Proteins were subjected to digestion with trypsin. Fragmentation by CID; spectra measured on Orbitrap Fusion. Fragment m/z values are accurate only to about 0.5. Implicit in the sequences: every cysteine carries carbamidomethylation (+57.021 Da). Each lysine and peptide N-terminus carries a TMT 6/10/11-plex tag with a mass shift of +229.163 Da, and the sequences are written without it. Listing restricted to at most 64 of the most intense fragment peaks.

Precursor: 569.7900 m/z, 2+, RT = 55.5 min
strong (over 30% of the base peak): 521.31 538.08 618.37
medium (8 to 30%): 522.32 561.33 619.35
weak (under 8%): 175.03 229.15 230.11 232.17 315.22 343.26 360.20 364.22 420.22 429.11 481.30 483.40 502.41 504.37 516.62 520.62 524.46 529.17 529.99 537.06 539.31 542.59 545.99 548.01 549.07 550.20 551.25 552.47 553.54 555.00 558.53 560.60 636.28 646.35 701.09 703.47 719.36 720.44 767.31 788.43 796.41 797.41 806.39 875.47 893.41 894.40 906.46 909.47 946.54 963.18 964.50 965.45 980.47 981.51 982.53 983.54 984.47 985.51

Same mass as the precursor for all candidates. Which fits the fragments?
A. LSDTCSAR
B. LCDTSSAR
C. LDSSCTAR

B fits best.

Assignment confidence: confident, 99%
Labelled peaks: 175.03 = y_1, 521.31 = y_5, 522.32 = y_5 M+1, 618.37 = b_3, 619.35 = b_3 M+1, 636.28 = y_6, 796.41 = y_7, 797.41 = y_7 M+1, 806.39 = b_5, 875.47 = b_6-18, 893.41 = b_6, 964.50 = b_7